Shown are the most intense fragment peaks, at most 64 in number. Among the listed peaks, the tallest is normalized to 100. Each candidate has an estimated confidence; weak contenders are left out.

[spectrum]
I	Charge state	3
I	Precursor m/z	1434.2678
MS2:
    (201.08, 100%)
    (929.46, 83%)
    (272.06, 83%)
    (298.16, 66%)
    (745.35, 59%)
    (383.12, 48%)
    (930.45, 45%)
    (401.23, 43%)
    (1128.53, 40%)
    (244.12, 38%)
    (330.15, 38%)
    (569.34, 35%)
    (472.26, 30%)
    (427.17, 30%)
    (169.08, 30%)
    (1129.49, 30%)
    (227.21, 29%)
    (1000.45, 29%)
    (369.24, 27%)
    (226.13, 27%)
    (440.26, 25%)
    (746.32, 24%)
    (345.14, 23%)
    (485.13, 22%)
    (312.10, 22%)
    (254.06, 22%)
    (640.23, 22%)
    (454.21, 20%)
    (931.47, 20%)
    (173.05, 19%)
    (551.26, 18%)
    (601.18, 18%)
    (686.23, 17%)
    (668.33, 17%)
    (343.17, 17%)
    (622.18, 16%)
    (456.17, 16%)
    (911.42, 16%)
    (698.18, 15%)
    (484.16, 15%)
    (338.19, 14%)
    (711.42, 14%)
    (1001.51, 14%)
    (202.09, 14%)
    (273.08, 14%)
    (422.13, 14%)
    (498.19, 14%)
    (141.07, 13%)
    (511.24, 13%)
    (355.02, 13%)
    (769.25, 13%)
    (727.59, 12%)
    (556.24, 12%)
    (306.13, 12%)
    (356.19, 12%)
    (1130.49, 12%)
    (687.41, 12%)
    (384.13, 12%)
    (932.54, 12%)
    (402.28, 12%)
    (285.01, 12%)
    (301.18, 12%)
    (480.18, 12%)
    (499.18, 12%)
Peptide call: no confident match
Neutral mass: 4299.782 Da

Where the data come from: The material is from Mus musculus. Acquired on Orbitrap Fusion Lumos. Fragment tolerance: 0.5 m/z.